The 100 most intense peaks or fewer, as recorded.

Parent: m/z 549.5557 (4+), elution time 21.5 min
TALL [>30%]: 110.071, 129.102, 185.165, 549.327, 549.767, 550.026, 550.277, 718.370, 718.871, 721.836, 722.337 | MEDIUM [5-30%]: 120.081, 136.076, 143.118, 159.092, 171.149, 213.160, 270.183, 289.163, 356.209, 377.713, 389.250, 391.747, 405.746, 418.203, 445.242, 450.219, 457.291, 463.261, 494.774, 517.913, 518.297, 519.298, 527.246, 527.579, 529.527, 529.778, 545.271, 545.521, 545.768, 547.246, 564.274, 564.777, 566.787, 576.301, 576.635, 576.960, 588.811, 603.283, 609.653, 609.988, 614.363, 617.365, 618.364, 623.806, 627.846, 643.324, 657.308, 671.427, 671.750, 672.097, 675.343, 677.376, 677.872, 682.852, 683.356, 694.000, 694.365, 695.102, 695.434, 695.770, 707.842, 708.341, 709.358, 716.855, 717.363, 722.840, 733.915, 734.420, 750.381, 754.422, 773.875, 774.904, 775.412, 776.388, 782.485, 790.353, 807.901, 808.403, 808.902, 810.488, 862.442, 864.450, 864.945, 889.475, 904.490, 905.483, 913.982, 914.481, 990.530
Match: VGLVVIDEQHKFGVNQREK, 90%
Molecular formula: C97H159N29O29
Calculated monoisotopic mass: 2194.1859 Da
Error: +3.6 ppm
Matched intensity: 14%
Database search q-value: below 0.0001
Protein: Probable DNA 3'-5' helicase RecG (Amuc_1212, B2URF2)
Residues: 398-416
Residues whose order the peaks leave open: V1-L3, E8-K19
Identified fragments:
129.102 a(2)
110.071 Imm-H
864.450 y(14)^2
864.945 y(14)^2 isotope
807.901 y(13)^2
913.982 y(15)^2
914.481 y(15)^2 isotope
808.403 y(13)^2 isotope
609.988 y(15)^3 isotope
270.183 b(3)
576.635 y(14)^3
750.381 y(12)^2
808.902 y(13)^2 2nd isotope
609.653 y(15)^3
120.081 Imm-F

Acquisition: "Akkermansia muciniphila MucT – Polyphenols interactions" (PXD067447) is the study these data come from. The biological material was derived from Akkermansia muciniphila ATCC BAA-835. Proteolysis was carried out with trypsin. Fragment spectra were generated by HCD and measured on Orbitrap Exploris 480.